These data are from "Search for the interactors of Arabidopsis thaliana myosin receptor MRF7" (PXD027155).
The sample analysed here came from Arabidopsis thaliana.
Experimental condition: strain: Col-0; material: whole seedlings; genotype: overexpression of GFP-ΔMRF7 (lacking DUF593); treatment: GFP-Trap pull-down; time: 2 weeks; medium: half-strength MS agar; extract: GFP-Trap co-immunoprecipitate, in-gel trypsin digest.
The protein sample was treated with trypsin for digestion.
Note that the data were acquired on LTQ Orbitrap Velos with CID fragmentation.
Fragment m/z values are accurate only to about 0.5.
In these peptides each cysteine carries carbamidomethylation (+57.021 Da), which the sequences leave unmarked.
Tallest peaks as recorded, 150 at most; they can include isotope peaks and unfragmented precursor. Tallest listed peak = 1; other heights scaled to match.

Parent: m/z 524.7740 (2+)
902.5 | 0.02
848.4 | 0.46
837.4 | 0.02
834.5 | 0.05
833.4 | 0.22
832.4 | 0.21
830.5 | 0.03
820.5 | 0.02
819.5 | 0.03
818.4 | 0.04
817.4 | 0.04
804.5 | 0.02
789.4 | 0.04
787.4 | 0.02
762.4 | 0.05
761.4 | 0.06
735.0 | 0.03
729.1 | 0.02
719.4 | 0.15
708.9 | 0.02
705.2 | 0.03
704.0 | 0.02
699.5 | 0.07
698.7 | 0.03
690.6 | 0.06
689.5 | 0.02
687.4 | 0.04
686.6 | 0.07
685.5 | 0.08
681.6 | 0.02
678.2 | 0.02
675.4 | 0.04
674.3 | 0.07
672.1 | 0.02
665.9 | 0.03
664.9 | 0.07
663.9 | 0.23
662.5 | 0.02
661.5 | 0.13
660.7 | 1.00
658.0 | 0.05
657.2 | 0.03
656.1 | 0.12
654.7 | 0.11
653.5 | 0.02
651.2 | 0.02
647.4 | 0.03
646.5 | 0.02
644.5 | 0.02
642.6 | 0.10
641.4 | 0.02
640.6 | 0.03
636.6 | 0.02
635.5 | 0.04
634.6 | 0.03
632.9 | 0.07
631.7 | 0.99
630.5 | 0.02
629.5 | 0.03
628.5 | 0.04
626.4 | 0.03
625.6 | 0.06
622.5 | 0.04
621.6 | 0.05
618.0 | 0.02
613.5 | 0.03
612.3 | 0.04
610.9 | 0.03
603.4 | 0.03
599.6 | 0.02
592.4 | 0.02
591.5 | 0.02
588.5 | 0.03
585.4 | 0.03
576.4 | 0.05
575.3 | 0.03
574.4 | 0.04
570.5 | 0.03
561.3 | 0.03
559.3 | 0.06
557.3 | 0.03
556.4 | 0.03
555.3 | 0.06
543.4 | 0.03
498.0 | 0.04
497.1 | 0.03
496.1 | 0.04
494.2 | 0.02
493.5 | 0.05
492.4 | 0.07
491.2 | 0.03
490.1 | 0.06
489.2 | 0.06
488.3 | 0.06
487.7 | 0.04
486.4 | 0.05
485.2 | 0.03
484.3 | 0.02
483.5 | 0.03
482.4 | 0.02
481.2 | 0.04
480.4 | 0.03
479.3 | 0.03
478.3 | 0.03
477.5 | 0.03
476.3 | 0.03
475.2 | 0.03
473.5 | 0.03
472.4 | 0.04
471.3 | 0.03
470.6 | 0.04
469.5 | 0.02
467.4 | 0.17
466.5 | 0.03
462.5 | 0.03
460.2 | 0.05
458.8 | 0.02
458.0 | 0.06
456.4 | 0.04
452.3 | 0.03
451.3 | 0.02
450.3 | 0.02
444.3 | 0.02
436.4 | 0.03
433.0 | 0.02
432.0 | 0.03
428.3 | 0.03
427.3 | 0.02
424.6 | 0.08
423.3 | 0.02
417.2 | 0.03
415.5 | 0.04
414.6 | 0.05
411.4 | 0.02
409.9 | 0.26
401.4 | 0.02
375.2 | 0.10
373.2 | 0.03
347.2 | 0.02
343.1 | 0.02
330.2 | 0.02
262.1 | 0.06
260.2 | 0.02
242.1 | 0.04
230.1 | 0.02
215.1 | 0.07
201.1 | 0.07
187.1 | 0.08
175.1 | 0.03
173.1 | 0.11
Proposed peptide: SIECAIIDK (prob. 0.99)
Chemical formula: C44H77N11O16S; Theoretical neutral mass: 1047.5270 Da; Matched intensity: 14%; Backbone bonds with an ion: 7 of 8; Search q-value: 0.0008; Observed mass: 1047.533 Da; Residues the ladder does not order: S1-I2
Ions assigned:
| m/z | ion |
|---|---|
| 173.1 | a2 |
| 201.1 | b2 |
| 262.1 | y2 |
| 330.2 | b3 |
| 375.2 | y3 |
| 424.6 | y7²⁺ |
| 488.3 | y4 |
| 559.3 | y5 |
| 561.3 | b5 |
| 674.3 | b6 |
| 719.4 | y6 |
| 787.4 | b7 |
| 848.4 | y7 |
| 902.5 | b8 |